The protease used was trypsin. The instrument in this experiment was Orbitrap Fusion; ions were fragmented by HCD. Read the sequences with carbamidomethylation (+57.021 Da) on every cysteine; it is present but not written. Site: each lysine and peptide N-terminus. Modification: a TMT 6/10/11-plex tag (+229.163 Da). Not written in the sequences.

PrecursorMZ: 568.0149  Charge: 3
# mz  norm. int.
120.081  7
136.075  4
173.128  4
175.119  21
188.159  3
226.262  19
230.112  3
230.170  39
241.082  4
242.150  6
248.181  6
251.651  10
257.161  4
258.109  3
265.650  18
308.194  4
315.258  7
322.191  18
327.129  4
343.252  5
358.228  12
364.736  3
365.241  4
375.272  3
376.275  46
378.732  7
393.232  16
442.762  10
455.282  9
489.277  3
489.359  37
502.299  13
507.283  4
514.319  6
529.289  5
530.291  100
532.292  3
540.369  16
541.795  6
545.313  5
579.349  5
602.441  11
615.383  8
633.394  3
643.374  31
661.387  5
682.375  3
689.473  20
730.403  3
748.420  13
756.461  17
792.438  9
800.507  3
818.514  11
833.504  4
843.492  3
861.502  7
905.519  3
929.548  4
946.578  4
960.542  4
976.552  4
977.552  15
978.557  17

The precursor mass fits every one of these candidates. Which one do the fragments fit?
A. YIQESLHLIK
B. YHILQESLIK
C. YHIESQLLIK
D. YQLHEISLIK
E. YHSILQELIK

Answer: B

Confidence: firm
Fragment ions: 530.291: b2, 376.275: y1, 230.170: whole tag, 489.359: y2, 643.374: b3, 689.473: y4, 265.650: b2++, 322.191: b3++, 756.461: b4, 393.232: b1, 502.299: a2, 602.441: y3, 818.514: y5, 442.762: b5++, 615.383: a3, 378.732: b4++, 242.150: internal-LQ, 541.795: b7-H2O++, 946.578: y6, 365.241: a1, 507.283: b6++, 929.548: y6-NH3, 136.075: Imm-Y, 230.112: internal-QE-CO, 258.109: internal-QE, 800.507: y5-H2O